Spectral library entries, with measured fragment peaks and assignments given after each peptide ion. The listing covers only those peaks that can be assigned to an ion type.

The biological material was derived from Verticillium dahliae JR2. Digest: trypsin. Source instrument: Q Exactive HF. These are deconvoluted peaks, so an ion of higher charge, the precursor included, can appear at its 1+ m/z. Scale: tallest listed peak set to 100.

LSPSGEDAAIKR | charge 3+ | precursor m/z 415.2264
86.097 71 immonium L/I
102.056 7 immonium E
157.097 25 internal SP-28
173.129 48 a2
175.119 33 y1
185.093 11 internal SP
201.124 14 b2
279.689 13 y5^2
303.213 25 y2
486.182 11 internal PSGED
487.336 13 y4
522.274 12 y10^2
557.225 6 internal PSGEDA
558.372 22 y5
673.404 41 y6
802.456 6 y7
859.465 16 y8
946.492 100 y9
Match probability: 0.99

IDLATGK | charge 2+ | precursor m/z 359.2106
84.081 5 immonium K-17
86.097 100 immonium L/I
129.102 8 y1-18
130.086 4 y1-17
147.113 7 y1
157.134 4 internal LA-28
159.076 2 internal TG
173.092 2 internal AT
185.128 3 internal LA
186.124 4 y2-18
187.108 1 y2-17
201.124 22 a2
204.135 20 y2
229.119 19 b2
287.171 3 y3-18
300.155 7 internal DLA
305.182 30 y3
376.219 18 y4
401.204 2 internal DLAT
471.289 2 y5-18
489.304 17 y5
586.322 3 y6-18
604.332 24 y6
Match probability: 0.99

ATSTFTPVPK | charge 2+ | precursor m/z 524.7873
84.081 13 immonium K-17
120.081 10 immonium F
129.103 14 y1-18
145.098 48 a2
155.081 16 b2-18
173.093 53 b2
226.155 12 y2-18
242.114 8 b3-18
244.166 100 y2
440.286 38 y4
541.333 31 y5
688.399 9 y6
789.439 13 y7
876.483 48 y8
Match probability: 0.99